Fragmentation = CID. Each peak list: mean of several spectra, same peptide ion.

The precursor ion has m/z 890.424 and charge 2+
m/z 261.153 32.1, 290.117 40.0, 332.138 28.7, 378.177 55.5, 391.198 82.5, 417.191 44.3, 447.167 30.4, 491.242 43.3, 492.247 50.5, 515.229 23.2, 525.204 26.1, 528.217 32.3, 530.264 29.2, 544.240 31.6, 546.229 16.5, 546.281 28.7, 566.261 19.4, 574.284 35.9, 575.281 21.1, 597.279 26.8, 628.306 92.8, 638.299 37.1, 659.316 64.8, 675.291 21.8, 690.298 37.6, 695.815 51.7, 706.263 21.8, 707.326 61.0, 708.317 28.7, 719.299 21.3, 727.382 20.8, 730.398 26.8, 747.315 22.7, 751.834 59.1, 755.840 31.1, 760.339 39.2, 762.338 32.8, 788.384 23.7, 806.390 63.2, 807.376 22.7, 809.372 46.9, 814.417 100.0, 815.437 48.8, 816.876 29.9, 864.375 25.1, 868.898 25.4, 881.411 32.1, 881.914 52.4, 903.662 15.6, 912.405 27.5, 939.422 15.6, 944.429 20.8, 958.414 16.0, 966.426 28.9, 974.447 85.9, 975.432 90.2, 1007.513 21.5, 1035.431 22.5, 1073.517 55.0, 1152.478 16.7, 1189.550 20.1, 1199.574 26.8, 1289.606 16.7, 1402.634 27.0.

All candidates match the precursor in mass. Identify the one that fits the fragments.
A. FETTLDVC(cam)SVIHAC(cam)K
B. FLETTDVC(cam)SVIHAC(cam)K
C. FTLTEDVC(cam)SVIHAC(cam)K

B, which is FLETTDVC(cam)SVIHAC(cam)K.

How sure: near certain, 99%
What each peak is:
- 378.177: y3
- 515.229: y4
- 628.306: y5
- 727.382: y6
- 814.417: y7
- 974.447: y8
- 1073.517: y9
- 1289.606: y11
- 695.815: y12(2+)
- 760.339: y13(2+)
- 816.876: y14(2+)
- 261.153: b2
- 491.242: b4
- 707.326: b6
- 806.390: b7
- 966.426: b8
- 1152.478: b10
- 1402.634: b12
- 290.117: y2-NH3
- 751.834: y13-NH3(2+)
- 574.284: b5-H2O
- 788.384: b7-H2O
- 1035.431: b9-H2O
- 881.411: prec-H2O(2+)
- 881.914: prec-NH3(2+)
- 332.138: int. ETT
- 417.191: int. TTDV
- 447.167: int. ETTD
- 575.281: b5-H2O M+1